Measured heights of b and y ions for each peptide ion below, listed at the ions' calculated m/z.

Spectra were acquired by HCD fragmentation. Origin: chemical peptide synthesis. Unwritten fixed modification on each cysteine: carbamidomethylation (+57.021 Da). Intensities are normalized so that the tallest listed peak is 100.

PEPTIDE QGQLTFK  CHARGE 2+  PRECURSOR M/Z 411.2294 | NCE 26
147.11 / 75 "y1"
186.09 / 1 "b2"
395.23 / 37 "y3"
427.23 / 68 "b4"
528.28 / 2 "b5"
675.35 / 100 "b6"

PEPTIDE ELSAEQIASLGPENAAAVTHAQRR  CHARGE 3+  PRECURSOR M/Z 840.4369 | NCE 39
175.12 / 100 "y1"
243.13 / 27 "b2"
540.80 / 12 "y10 2+"
597.83 / 32 "y11 2+"
710.87 / 22 "y13 2+"
739.38 / 67 "y14 2+"
768.42 / 11 "y6"
795.93 / 23 "y15 2+"
839.44 / 64 "y16 2+"
874.96 / 79 "y17 2+"
931.50 / 38 "y18 2+"
938.53 / 13 "y8"
995.53 / 20 "y19 2+"
1060.05 / 12 "y20 2+"
1196.62 / 10 "b12"

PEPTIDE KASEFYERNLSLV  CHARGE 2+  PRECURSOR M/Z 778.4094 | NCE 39
118.09 / 19 "y1"
200.14 / 78 "b2"
231.17 / 29 "y2"
287.17 / 17 "b3"
416.21 / 8 "b4"
506.25 / 14 "b8 2+"
563.27 / 36 "b9 2+"
619.81 / 7 "b10 2+"
663.33 / 15 "b11 2+"
701.43 / 59 "y6"
726.35 / 7 "b6"
830.47 / 39 "y7"
855.39 / 8 "b7"
993.54 / 89 "y8"
1011.49 / 28 "b8"
1125.53 / 13 "b9"
1140.60 / 95 "y9"
1238.62 / 6 "b10"
1269.65 / 35 "y10"
1325.65 / 8 "b11"
1356.68 / 100 "y11"
1427.72 / 61 "y12"

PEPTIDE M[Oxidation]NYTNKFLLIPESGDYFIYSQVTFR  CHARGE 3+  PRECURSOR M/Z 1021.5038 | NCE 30
175.12 / 14 "y1"
262.09 / 14 "b2"
322.19 / 13 "y2"
423.24 / 24 "y3"
425.15 / 12 "b3"
458.21 / 4 "b7 2+"
514.75 / 12 "b8 2+"
522.30 / 15 "y4"
526.20 / 7 "b4"
571.29 / 9 "b9 2+"
640.24 / 7 "b5"
650.36 / 15 "y5"
737.39 / 50 "y6"
768.33 / 15 "b6"
900.46 / 100 "y7"
904.93 / 40 "y15 2+"
915.40 / 12 "b7"
961.47 / 3 "y16 2+"
1013.54 / 63 "y8"
1028.49 / 32 "b8"
1141.57 / 37 "b9"
1160.61 / 40 "y9"
1254.66 / 39 "b10"
1323.67 / 23 "y10"
1438.70 / 8 "y11"
1495.72 / 15 "y12"
1582.75 / 14 "y13"
1711.80 / 3 "y14"
1808.85 / 35 "y15"

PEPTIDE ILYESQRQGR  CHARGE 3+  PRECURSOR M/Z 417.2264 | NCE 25
175.12 / 1 "y1"
227.18 / 5 "b2"
232.14 / 1 "y2"
360.20 / 1 "y3"
366.20 / 3 "y6 2+"
390.24 / 1 "b3"
430.72 / 5 "y7 2+"
512.25 / 100 "y8 2+"
568.79 / 45 "y9 2+"
731.39 / 1 "y6"

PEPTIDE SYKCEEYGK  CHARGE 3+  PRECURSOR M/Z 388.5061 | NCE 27
147.11 / 28 "y1"
184.10 / 3 "y3 2+"
204.13 / 49 "y2"
251.10 / 9 "b2"
270.12 / 2 "b4 2+"
334.64 / 2 "b5 2+"
367.20 / 60 "y3"
379.20 / 1 "b3"
393.16 / 3 "y6 2+"
399.16 / 2 "b6 2+"
457.21 / 100 "y7 2+"
496.24 / 20 "y4"
538.74 / 38 "y8 2+"
539.23 / 28 "b4"
625.28 / 15 "y5"
668.27 / 8 "b5"
785.31 / 62 "y6"
797.31 / 4 "b6"
913.41 / 3 "y7"

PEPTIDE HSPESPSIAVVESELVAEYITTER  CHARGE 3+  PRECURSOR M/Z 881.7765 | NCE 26
175.12 / 7 "y1"
225.10 / 6 "b2"
304.16 / 7 "y2"
405.21 / 22 "y3"
418.20 / 2 "b8 2+"
451.19 / 2 "b4"
453.72 / 29 "b9 2+"
503.25 / 53 "b10 2+"
506.26 / 42 "y4"
538.23 / 7 "b5"
552.79 / 40 "b11 2+"
617.31 / 36 "b12 2+"
619.34 / 22 "y5"
660.83 / 14 "b13 2+"
722.31 / 2 "b7"
725.35 / 20 "b14 2+"
781.89 / 33 "b15 2+"
782.40 / 51 "y6"
831.42 / 22 "b16 2+"
835.39 / 16 "b8"
866.94 / 14 "b17 2+"
906.43 / 25 "b9"
911.45 / 57 "y7"
931.46 / 14 "b18 2+"
982.48 / 100 "y8"
1005.50 / 46 "b10"
1012.99 / 6 "b19 2+"
1081.55 / 54 "y9"
1104.57 / 24 "b11"
1120.06 / 3 "b21 2+"
1194.64 / 25 "y10"
1233.61 / 13 "b12"
1320.64 / 3 "b13"
1323.68 / 9 "y11"
1410.71 / 14 "y12"
1449.69 / 13 "b14"
1539.75 / 8 "y13"
1562.77 / 8 "b15"
1638.82 / 6 "y14"

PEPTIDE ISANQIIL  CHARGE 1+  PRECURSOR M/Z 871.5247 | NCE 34
201.12 / 13 "b2"
245.19 / 3 "y2"
272.16 / 5 "b3"
386.20 / 34 "b4"
514.26 / 100 "b5"
627.35 / 31 "b6"
740.43 / 3 "b7"

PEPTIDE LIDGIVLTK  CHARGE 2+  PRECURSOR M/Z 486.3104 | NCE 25
147.11 / 2 "y1"
227.18 / 53 "b2"
248.16 / 5 "y2"
287.20 / 1 "y5 2+"
342.20 / 7 "b3"
361.24 / 6 "y3"
373.23 / 1 "y7 2+"
399.22 / 3 "b4"
429.77 / 3 "y8 2+"
460.31 / 6 "y4"
512.31 / 1 "b5"
573.40 / 2 "y5"
611.38 / 1 "b6"
630.42 / 12 "y6"
724.46 / 1 "b7"
745.45 / 100 "y7"
825.51 / 1 "b8"
858.53 / 10 "y8"

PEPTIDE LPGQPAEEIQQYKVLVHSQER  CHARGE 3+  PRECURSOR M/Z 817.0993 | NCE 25
175.12 / 3 "y1"
211.14 / 9 "b2"
268.17 / 3 "b3"
304.16 / 1 "y2"
328.66 / 1 "y5 2+"
396.22 / 51 "b4"
432.22 / 2 "y3"
484.27 / 3 "y8 2+"
493.28 / 1 "b5"
519.25 / 6 "y4"
548.32 / 3 "y9 2+"
564.31 / 1 "b6"
629.85 / 3 "y10 2+"
656.31 / 14 "y5"
693.36 / 2 "b7"
693.88 / 1 "y11 2+"
755.38 / 11 "y6"
757.91 / 3 "y12 2+"
791.42 / 10 "b14 2+"
814.45 / 4 "y13 2+"
822.40 / 4 "b8"
847.96 / 4 "b15 2+"
868.46 / 13 "y7"
878.97 / 4 "y14 2+"
897.49 / 1 "b16 2+"
935.48 / 3 "b9"
943.49 / 4 "y15 2+"
966.02 / 2 "b17 2+"
967.53 / 10 "y8"
979.01 / 4 "y16 2+"
1009.54 / 1 "b18 2+"
1027.54 / 100 "y17 2+"
1063.54 / 2 "b10"
1091.57 / 1 "y18 2+"
1095.63 / 4 "y9"
1120.08 / 16 "y19 2+"
1138.09 / 1 "b20 2+"
1168.60 / 3 "y20 2+"
1191.60 / 2 "b11"
1258.69 / 2 "y10"
1354.66 / 3 "b12"
1386.75 / 1 "y11"

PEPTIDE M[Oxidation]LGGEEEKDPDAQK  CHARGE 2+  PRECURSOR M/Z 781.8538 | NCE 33
147.11 / 18 "y1"
261.13 / 26 "b2"
275.17 / 11 "y2"
318.15 / 7 "b3"
346.21 / 28 "y3"
375.17 / 4 "b4"
461.24 / 3 "y4"
504.21 / 6 "b5"
558.29 / 100 "y5"
594.77 / 1 "y10 2+"
609.25 / 2 "b11 2+"
623.28 / 3 "y11 2+"
633.25 / 3 "b6"
644.77 / 2 "b12 2+"
651.79 / 20 "y12 2+"
673.32 / 15 "y6"
708.34 / 7 "y13 2+"
762.30 / 4 "b7"
801.41 / 11 "y7"
890.39 / 2 "b8"
930.45 / 9 "y8"
1005.42 / 30 "b9"
1059.50 / 10 "y9"
1188.54 / 4 "y10"
1217.50 / 5 "b11"
1245.56 / 8 "y11"
1288.54 / 4 "b12"
1302.58 / 25 "y12"
1415.66 / 2 "y13"
1416.59 / 3 "b13"

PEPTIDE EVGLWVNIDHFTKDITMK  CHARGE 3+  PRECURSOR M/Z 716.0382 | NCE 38
147.11 / 100 "y1"
229.12 / 44 "b2"
278.15 / 61 "y2"
286.14 / 41 "b3"
379.20 / 61 "y3"
492.29 / 36 "y4"
560.79 / 27 "y9 2+"
607.31 / 10 "y5"
618.31 / 19 "y10 2+"
674.85 / 7 "y11 2+"
731.87 / 33 "y12 2+"
735.41 / 22 "y6"
781.41 / 33 "y13 2+"
836.45 / 27 "y7"
874.45 / 10 "y14 2+"
983.52 / 34 "y8"
1120.58 / 32 "y9"
1235.61 / 32 "y10"
1462.74 / 15 "y12"

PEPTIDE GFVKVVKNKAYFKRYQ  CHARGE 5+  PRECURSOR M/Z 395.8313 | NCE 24
147.08 / 19 "y1"
205.10 / 15 "b2"
304.17 / 3 "b3"
357.89 / 5 "b10 3+"
371.21 / 6 "y5 2+"
406.55 / 5 "y9 3+"
432.26 / 5 "b4"
449.25 / 26 "y10 3+"
452.74 / 18 "y6 2+"
482.27 / 42 "y11 3+"
488.26 / 14 "y7 2+"
515.30 / 100 "y12 3+"
531.33 / 8 "b5"
557.99 / 80 "y13 3+"
591.02 / 4 "y14 3+"
594.34 / 7 "y4"
609.32 / 23 "y9 2+"
673.37 / 26 "y10 2+"
722.91 / 11 "y11 2+"
741.40 / 7 "y5"
772.44 / 6 "y12 2+"
904.47 / 6 "y6"

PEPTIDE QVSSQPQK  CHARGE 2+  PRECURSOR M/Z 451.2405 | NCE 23
147.11 / 28 "y1"
228.13 / 24 "b2"
275.17 / 15 "y2"
337.68 / 27 "y6 2+"
372.22 / 92 "y3"
500.28 / 16 "y4"
587.31 / 20 "y5"
674.35 / 100 "y6"